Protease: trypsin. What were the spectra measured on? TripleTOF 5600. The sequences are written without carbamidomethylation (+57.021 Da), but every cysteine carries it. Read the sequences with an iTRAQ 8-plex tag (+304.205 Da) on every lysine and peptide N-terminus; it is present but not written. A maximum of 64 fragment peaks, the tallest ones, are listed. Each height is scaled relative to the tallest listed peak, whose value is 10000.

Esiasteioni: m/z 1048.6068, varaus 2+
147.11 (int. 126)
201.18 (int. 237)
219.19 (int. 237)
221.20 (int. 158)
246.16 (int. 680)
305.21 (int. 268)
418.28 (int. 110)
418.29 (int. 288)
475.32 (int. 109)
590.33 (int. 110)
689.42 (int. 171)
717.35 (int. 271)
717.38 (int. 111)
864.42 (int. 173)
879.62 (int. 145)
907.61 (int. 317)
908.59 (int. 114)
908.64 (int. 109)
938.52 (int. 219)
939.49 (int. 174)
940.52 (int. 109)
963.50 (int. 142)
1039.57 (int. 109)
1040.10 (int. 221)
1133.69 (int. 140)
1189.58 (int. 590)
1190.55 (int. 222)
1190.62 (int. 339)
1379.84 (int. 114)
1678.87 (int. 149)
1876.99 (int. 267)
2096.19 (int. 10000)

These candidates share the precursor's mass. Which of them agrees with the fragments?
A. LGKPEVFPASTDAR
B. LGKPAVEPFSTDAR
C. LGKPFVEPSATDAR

Answer A: LGKPEVFPASTDAR. Totals of matched b and y ions: 9 for A, 5 for B and 7 for C.

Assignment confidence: 99%
Fragment ions:
246.16  y2
418.29  b1
475.32  b2
717.35  y7
864.42  y8
879.62  a3
907.61  b3
963.50  y9
1040.10  parent-NH3 2+
1189.58  y11
1379.84  b7
2096.19  parent